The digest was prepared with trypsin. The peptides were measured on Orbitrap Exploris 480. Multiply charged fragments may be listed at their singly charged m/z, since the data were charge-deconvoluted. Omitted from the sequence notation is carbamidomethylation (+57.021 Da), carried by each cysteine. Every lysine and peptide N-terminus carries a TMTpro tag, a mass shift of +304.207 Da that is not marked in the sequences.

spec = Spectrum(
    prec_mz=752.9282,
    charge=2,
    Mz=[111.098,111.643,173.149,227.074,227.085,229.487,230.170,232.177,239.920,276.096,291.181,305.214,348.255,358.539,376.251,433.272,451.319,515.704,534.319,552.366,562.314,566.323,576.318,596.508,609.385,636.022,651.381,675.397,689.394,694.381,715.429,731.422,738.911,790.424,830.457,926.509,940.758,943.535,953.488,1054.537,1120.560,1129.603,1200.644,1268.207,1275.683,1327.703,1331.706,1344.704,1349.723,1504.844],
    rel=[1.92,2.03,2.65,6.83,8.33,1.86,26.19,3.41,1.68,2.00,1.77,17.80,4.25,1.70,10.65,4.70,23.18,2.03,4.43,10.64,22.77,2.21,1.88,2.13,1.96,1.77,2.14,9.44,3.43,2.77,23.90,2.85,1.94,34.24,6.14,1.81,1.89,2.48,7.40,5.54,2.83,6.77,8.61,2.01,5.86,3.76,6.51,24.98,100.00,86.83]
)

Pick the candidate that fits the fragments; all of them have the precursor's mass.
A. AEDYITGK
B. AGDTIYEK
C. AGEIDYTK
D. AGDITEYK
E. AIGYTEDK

Best fit: C
b and y ions matched: 5 for A, 5 for B, 13 for C, 5 for D and 4 for E.

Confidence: high, 99%
Marked peaks: tag ion 305.214, a1 348.255, b1 376.251, b2 433.272, y1 451.319, a3 534.319, y2 552.366, b3 562.314, b4 675.397, y3 715.429, b5 790.424, y4 830.457, y5-NH3 926.509, y5 943.535, b6 953.488, b7 1054.537, y7 1129.603, precursor 1504.844